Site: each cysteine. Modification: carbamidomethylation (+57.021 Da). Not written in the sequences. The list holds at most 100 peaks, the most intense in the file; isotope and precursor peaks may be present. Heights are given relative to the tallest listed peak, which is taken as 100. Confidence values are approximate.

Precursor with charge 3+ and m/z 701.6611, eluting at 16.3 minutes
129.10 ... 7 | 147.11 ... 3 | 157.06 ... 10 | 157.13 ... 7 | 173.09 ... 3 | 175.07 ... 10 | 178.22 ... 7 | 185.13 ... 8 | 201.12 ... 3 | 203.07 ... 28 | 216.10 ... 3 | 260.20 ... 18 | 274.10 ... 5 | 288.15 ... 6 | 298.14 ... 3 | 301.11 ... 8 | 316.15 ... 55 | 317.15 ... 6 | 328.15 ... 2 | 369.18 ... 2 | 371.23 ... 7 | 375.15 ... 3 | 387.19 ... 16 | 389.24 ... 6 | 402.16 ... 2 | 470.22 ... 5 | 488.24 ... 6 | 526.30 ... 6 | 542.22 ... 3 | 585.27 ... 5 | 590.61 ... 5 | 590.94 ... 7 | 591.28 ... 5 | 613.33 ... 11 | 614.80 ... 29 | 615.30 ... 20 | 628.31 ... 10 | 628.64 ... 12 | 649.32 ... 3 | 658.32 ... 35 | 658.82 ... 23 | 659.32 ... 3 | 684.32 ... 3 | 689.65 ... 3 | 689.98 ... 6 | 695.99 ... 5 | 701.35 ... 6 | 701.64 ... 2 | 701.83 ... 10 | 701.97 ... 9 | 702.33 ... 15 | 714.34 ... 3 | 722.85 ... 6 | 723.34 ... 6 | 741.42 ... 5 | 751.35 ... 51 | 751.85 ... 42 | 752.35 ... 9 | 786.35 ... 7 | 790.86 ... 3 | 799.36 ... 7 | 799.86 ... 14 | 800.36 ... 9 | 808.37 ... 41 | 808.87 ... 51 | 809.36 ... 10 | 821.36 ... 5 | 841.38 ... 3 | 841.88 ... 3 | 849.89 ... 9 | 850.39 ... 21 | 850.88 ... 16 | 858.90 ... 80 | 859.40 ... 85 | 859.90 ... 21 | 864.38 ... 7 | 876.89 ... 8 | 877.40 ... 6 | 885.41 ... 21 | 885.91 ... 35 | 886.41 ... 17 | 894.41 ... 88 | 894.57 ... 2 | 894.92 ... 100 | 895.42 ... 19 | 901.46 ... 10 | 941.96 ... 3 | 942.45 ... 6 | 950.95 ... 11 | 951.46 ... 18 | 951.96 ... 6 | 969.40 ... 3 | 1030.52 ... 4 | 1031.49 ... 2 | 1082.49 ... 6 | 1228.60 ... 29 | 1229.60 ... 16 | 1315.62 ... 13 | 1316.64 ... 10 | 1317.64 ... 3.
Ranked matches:
1) SDIATNGESPTECKSHELK | 99%
Formula: C85H139N25O35S; Monoisotopic mass: 2101.9586 Da; Precursor error: +1.4 ppm; Observed mass: 2101.961 Da; Order taken from the database: S1-D2, P10-E12
Ions assigned: {"147.11": "y1", "260.20": "y2", "389.24": "y3", "526.30": "y4", "613.33": "y5", "741.42": "y6", "901.46": "y7", "1228.60": "y10", "614.80": "y10^2+", "1315.62": "y11", "658.32": "y11^2+", "722.85": "y12^2+", "751.35": "y13^2+", "808.37": "y14^2+", "858.90": "y15^2+", "894.41": "y16^2+", "950.95": "y17^2+", "203.07": "b2", "316.15": "b3", "387.19": "b4", "488.24": "b5", "129.10": "y1-H2O", "371.23": "y3-H2O", "649.32": "y11-H2O^2+", "799.36": "y14-H2O^2+", "799.86": "y14-NH3^2+", "849.89": "y15-H2O^2+", "850.39": "y15-NH3^2+", "885.41": "y16-H2O^2+", "885.91": "y16-NH3^2+", "941.96": "y17-H2O^2+", "942.45": "y17-NH3^2+", "298.14": "b3-H2O", "369.18": "b4-H2O", "470.22": "b5-H2O", "175.07": "a2", "288.15": "a3", "695.99": "precursor-NH3^3+", "157.13": "int(IA-CO)", "173.09": "int(AT)", "185.13": "int(IA)", "216.10": "int(TN)", "274.10": "int(GES)", "301.11": "int(NGE)", "328.15": "int(PTE)", "402.16": "int(TNGE)", "317.15": "b3 iso1", "615.30": "y10^2+ iso1", "658.82": "y11^2+ iso1", "659.32": "y11^2+ iso2", "723.34": "y12^2+ iso1", "751.85": "y13^2+ iso1", "752.35": "y13^2+ iso2", "800.36": "y14-NH3^2+ iso1", "808.87": "y14^2+ iso1", "850.88": "y15-NH3^2+ iso1", "859.40": "y15^2+ iso1", "859.90": "y15^2+ iso2", "886.41": "y16-NH3^2+ iso1", "894.92": "y16^2+ iso1", "895.42": "y16^2+ iso2", "951.46": "y17^2+ iso1", "951.96": "y17^2+ iso2", "1229.60": "y10 iso1", "1316.64": "y11 iso1", "1317.64": "y11 iso2"}

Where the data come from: The spectra come from Orbitrap Fusion ETD, and fragmentation was by HCD. The peptides are synthetic standards.